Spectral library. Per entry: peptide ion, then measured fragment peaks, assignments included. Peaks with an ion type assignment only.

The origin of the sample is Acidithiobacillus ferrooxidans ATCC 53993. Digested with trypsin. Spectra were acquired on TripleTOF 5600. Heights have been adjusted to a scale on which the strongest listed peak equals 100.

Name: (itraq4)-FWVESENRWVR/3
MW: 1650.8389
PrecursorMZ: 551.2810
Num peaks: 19
145.109 73 whole tag
159.089 94 imm. W
175.117 67 y1
264.181 25 a1
292.174 51 b1
478.257 52 b2
487.218 24 SENR internal
577.319 40 b3
706.361 38 b4
713.375 50 y5-17
730.402 23 y5
842.409 26 y6-17
859.439 25 y6
946.474 54 y7
1058.498 100 y8-17
1157.547 83 y9-17
1174.561 17 b8-18
1174.580 31 y9
1360.665 75 y10
Estimated confidence: secure, 99%

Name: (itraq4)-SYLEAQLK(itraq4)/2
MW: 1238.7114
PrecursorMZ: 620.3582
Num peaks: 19
136.073 12 imm. Y
232.141 20 b1
291.217 93 y1
367.212 12 a2
395.203 43 b2
404.297 37 y2
480.292 15 a3
508.291 40 b3
515.336 21 y3-17
603.390 52 y4
611.365 11 precursor-18^2
637.319 41 b4
714.420 27 y5-18
732.442 43 y5
818.417 8 b6-18
836.434 23 b6
845.520 34 y6
1008.581 29 y7
1239.708 100 precursor
Estimated confidence: secure, 99%

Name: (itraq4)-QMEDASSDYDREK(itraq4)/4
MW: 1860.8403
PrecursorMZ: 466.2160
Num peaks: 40
102.056 11 imm. E
104.054 5 imm. M
136.076 33 imm. Y
157.061 5 SS-18 internal
159.076 7 AS internal
175.073 6 SS internal
245.174 22 a1
273.169 77 b1
290.099 5 SSD internal
291.216 38 y1
376.213 8 a2
387.182 5 b2-17
394.126 4 DYD internal
402.247 22 y2-18
404.209 38 b2
420.258 29 y2
435.194 5 YDR internal
505.259 10 a3
516.224 5 b3-17
533.250 38 b3
559.334 4 y3-17
576.362 5 y3
630.266 5 b4-18
631.256 10 b4-17
648.277 100 b4
674.356 28 y4-17
691.380 6 y4
719.312 12 b5
788.346 4 b6-18
837.416 9 y5-17
854.445 50 y5
952.459 5 y6-17
969.479 7 y6
1038.492 5 y7-18
1056.499 41 y7
1125.512 5 y8-18
1143.527 36 y8
1196.558 4 y9-18
1214.572 7 y9
1329.583 5 y10
Estimated confidence: secure, 99%